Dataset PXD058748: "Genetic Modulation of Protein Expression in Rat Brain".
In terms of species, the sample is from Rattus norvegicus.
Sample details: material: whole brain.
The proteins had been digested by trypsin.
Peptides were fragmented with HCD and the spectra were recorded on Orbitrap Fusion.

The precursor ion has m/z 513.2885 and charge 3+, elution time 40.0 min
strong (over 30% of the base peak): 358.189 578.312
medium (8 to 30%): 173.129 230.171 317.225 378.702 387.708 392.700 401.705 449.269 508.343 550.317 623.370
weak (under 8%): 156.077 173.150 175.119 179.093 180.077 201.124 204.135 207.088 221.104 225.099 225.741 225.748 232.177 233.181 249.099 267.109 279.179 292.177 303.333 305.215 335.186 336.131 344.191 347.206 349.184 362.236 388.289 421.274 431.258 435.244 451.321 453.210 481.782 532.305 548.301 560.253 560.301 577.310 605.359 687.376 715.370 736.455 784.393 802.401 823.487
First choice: (tmtpro)-GSEHSIDGK(tmtpro)
Assignment confidence: very strong
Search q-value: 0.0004
Peak labels:
int(SI-CO): 173.129
int(SI): 201.124
int(HS-H2O): 207.088
int(HS): 225.099
int(EH-H2O): 249.099
int(EH): 267.109
whole tag: 305.215
b4-H2O++: 349.184
b4++: 358.189
b1: 362.236
b5-H2O++: 392.700
b5++: 401.705
a2: 421.274
b2-H2O: 431.258
b2: 449.269
y1: 451.321
int(HSID): 453.210
y2: 508.343
a3: 550.317
b3-H2O: 560.301
b3: 578.312
y3-H2O: 605.359
y3: 623.370
a4: 687.376
b4: 715.370
y4: 736.455
b5-H2O: 784.393
b5: 802.401
y5: 823.487